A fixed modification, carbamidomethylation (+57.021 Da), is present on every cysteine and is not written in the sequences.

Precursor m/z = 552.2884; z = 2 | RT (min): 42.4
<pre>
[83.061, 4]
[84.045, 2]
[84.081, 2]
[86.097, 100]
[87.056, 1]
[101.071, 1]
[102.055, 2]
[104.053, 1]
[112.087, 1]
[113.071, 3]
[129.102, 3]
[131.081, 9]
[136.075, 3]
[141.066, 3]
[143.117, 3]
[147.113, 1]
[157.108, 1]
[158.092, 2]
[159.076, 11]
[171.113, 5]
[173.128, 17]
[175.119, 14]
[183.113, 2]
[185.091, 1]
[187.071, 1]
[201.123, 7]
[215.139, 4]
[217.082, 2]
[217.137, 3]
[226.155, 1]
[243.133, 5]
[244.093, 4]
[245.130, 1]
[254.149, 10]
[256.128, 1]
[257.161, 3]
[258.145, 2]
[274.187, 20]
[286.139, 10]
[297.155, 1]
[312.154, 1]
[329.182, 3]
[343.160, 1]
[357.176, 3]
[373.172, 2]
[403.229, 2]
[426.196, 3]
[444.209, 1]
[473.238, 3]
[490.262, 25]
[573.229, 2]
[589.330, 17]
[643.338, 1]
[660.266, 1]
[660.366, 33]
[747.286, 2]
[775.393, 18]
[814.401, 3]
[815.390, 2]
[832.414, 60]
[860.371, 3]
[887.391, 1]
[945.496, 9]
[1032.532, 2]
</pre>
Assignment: ASLGDAVSEVR
Certainty: 0.99
Chemical formula: C45H78N14O18
Calculated monoisotopic mass: 1102.5619 Da
Precursor error: +0.4 ppm
Matched intensity: 90%
Order taken from the database: none
Ion assignments: 84.045 imm E-H2O | 86.097 imm L/I | 102.055 imm E | 112.087 imm R-NH3 | 131.081 a2 | 141.066 b2-H2O | 143.117 internal LG-CO | 157.108 y1-H2O | 158.092 y1-NH3 | 159.076 b2 | 171.113 internal LG | 173.128 internal SL-CO | 175.119 y1 | 183.113 internal SL-H2O | 187.071 internal DA | 201.123 internal SL | 217.082 internal SE | 244.093 internal GDA | 254.149 b3-H2O | 257.161 y2-NH3 | 258.145 internal SLG | 274.187 y2 | 286.139 internal LGD | 329.182 b4 | 343.160 internal GDAV | 357.176 internal LGDA | 373.172 internal SLGD | 403.229 y3 | 426.196 b5-H2O | 444.209 b5 | 473.238 y4-NH3 | 490.262 y4 | 589.330 y5 | 643.338 y6-NH3 | 660.366 y6 | 775.393 y7 | 814.401 y8-H2O | 815.390 y8-NH3 | 832.414 y8 | 945.496 y9 | 1032.532 y10

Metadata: The peptides come from proteins digested with trypsin. Instrument and fragmentation method: Q Exactive, HCD.